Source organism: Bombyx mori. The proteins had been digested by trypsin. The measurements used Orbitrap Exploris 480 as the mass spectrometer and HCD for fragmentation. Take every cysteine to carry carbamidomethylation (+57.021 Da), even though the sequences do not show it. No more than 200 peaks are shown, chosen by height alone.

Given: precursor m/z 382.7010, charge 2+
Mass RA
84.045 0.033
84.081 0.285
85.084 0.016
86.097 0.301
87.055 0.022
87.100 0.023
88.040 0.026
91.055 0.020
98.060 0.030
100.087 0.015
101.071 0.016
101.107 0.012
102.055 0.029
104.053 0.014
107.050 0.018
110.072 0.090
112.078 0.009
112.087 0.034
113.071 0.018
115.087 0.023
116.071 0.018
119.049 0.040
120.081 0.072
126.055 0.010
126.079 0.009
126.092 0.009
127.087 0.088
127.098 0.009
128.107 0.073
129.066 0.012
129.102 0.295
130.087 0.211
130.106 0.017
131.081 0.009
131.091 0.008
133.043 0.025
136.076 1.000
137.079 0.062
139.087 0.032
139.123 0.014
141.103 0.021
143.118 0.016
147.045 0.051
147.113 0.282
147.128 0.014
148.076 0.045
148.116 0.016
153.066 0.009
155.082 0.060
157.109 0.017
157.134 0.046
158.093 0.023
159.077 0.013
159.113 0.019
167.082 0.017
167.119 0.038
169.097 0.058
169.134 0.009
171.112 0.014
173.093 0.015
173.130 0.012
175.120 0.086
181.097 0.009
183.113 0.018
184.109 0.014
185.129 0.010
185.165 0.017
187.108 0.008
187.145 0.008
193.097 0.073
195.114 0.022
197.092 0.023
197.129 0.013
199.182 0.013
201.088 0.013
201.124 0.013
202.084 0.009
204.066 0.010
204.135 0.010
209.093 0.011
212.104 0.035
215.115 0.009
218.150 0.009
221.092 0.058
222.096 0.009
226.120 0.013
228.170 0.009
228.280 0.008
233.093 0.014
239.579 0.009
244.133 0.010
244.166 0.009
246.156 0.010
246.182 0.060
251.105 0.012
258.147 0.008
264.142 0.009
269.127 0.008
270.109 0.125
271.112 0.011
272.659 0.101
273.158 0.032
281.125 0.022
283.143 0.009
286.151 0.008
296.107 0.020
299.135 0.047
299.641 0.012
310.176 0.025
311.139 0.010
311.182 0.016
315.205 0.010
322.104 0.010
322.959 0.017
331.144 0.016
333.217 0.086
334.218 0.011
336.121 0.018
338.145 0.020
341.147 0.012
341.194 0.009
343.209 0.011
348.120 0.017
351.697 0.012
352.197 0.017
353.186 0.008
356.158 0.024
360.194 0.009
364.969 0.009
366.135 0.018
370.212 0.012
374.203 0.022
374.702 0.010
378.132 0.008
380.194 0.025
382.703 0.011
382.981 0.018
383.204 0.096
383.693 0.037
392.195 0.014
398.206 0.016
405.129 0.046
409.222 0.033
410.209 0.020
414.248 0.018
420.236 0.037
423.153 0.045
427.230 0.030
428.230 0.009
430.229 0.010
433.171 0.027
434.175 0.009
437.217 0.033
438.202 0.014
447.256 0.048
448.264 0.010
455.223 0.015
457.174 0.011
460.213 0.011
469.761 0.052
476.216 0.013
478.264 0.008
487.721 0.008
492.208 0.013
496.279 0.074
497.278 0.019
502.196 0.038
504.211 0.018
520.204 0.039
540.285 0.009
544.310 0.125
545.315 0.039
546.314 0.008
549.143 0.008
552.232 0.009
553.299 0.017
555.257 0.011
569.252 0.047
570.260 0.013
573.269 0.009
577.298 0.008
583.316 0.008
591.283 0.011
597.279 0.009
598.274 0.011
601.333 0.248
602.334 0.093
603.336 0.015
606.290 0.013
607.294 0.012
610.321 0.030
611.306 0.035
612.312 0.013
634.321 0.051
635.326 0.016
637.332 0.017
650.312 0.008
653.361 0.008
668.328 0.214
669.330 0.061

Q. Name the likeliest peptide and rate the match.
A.
#1 YGPNSVK	99%

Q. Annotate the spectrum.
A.
- 136.076: immonium Y
- 129.102: y1-H2O
- 84.081: immonium K-NH3
- 147.113: y1
- 601.333: y6
- 130.087: y1-NH3
- 544.310: y5
- 272.659: y5²⁺
- 602.334: y6 iso1
- 333.217: y3
- 193.097: a2
- 137.079: immonium Y iso1
- 246.182: y2
- 221.092: b2
- 447.256: y4
- 299.135: int(PNS)
- 545.315: y5 iso1
- 502.196: b5-NH3
- 273.158: y5²⁺ iso1
- 356.158: int(GPNS)
- 281.125: int(PNS-H2O)
- 87.055: immonium N
- 130.106: y1-H2O iso1
- 148.116: y1 iso1
- 398.206: int(PNSV)
- 85.084: immonium K-NH3 iso1
- 603.336: y6 iso2
- 101.107: immonium K
- 382.703: prec²⁺
- 334.218: y3 iso1
- 430.229: y4-NH3
- 315.205: y3-H2O
- 222.096: b2 iso1
- 228.170: y2-H2O
- 264.142: y5-NH3²⁺
- 131.091: y1-NH3 iso1
- 269.127: int(GPN)
- 546.314: y5 iso2
- 583.316: y6-H2O

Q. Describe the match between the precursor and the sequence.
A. Computed m/z 382.7005, giving +1.3 ppm error.

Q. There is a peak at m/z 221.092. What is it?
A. For m/z 221.092, the assignment is b2: the first 2 residues (YG), charge 1+.